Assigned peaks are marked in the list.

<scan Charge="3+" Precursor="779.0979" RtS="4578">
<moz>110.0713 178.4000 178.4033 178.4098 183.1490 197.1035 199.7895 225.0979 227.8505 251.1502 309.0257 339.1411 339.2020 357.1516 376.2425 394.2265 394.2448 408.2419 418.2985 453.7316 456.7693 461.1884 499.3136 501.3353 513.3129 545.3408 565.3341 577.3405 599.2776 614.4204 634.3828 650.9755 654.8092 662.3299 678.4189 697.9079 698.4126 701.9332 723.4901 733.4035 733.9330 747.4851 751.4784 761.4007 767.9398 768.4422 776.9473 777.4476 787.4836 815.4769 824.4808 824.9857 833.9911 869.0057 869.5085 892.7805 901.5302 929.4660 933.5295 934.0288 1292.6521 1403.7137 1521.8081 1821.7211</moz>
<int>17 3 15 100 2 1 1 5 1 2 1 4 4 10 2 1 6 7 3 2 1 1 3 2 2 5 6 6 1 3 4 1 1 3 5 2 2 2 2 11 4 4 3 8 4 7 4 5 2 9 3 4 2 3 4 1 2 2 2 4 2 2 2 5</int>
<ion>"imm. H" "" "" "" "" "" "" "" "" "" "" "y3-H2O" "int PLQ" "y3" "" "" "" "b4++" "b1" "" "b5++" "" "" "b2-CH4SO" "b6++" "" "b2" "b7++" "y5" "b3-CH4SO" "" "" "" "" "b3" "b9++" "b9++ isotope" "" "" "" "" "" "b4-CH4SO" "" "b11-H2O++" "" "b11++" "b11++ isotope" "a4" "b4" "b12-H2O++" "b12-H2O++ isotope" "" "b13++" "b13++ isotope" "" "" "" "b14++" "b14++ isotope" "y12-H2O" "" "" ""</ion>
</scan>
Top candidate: (+304.21)-LM(+15.99)IHPLQIQASLAEIHSN
Confidence: almost certain
Alternatives: none close
Monoisotopic mass: 2334.2690 Da
Error: +1.2 ppm
Share of listed intensity explained: 36%
Bonds covered: 12 of 17
Species: Homo sapiens
Neutral mass: 2334.272 Da
Residues whose order the peaks leave open: I8-Q9, A10-S11, L12-A13, H16-N18

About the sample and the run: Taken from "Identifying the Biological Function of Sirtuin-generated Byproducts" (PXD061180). The sample comes from Homo sapiens. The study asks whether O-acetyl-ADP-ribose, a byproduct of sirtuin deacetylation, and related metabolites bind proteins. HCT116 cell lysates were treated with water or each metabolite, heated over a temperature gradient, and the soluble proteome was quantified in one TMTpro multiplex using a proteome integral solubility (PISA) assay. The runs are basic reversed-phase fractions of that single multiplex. The sample: strain: HCT116; material: cell lysate; extract: soluble fraction after 48-58 °C heat gradient; multiplexed treatments: water control, O-acetyl-ADP-ribose, ADP-ribose, nicotinamide, NAD, AMP (1 mM each). Digestion was done with trypsin. Recorded with HCD fragmentation (instrument: Orbitrap Fusion Lumos).